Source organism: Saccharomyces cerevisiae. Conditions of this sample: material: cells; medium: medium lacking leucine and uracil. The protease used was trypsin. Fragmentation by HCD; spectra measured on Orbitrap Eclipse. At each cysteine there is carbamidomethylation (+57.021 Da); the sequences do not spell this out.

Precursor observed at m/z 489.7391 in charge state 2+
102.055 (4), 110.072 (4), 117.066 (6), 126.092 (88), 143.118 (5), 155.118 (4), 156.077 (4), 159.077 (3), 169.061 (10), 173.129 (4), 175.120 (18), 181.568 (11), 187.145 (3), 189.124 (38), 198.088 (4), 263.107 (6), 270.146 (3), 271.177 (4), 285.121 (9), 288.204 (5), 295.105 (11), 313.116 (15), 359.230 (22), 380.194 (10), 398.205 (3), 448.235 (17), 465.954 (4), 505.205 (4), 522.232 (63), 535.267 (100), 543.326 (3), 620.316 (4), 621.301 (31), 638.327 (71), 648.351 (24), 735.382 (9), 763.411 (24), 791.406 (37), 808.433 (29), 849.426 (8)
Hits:
1) EGGSISCLR | firm
Modifications: only the fixed ones | Molecular formula: C38H67N13O15S | Monoisotopic mass: 977.4600 Da | Backbone bonds with an ion: 7 of 8 | Protein: Probable di- and tripeptidase DUG2 (DUG2, P38149) | Protein's organism: Saccharomyces cerevisiae
Peak annotations: 102.055 -> a1 | 159.077 -> a2 | 169.061 -> b2-H2O | 175.120 -> y1 | 271.177 -> y2-NH3 | 288.204 -> y2 | 313.116 -> b4-H2O | 448.235 -> y3 | 535.267 -> y4 | 648.351 -> y5 | 735.382 -> y6 | 849.426 -> y8